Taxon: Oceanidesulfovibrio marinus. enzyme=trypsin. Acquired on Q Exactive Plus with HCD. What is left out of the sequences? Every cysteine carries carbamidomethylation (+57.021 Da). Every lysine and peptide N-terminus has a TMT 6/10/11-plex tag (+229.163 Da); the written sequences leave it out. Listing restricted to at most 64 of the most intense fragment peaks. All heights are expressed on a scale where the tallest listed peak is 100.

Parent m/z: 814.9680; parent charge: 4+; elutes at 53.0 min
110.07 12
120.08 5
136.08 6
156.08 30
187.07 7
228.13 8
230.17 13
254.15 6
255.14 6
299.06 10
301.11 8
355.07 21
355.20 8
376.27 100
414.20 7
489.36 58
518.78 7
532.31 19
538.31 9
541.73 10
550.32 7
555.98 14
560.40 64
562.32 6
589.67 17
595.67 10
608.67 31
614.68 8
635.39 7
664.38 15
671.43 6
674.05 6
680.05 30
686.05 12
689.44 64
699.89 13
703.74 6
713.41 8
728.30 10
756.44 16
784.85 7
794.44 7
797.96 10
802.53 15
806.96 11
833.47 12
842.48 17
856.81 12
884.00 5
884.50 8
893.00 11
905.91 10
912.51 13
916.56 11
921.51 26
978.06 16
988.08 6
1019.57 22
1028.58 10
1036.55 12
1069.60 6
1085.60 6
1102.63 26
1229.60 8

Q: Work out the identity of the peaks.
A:
376.27,y1 +K
489.36,y2 +L
560.40,y3 +A
689.44,y4 +E
802.53,y5 +L
916.56,y6 +N
1102.63,y8 +GE
550.32,b5++
664.38,b7++ +LD
699.89,b8++ +A
756.44,b9++ +L
806.96,b10++ +T
538.31,b10+++
842.48,b11++ +A
893.00,b12++ +T
595.67,b12+++
921.51,b13++ +G
614.68,b13+++
978.06,b14++ +L
1028.58,b15++ +T
686.05,b15+++
856.81,b20+++
671.43,y4-H2O
1085.60,y8-NH3
797.96,b10-H2O++
833.47,b11-H2O++
884.00,b12-H2O++
912.51,b13-H2O++
1019.57,b15-H2O++
1069.60,b16-NH3++
187.07,internal DA
228.13,internal NL
301.11,internal GEN
414.20,internal GENL
110.07,immonium H
230.17,intact tag
884.50,b12-H2O++ isotope

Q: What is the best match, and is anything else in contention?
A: KDM[Oxidation]LHLDALTATGLTVGENLEALK - 0.99

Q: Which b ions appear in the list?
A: b5, b7, b8, b9, b10, b11, b12, b13, b14, b15 and b20.

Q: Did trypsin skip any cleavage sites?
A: The enzyme failed to cut after K1, giving a count of 1.

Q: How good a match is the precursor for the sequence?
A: Calculation gives m/z 814.9662, hence an error of +2.2 ppm.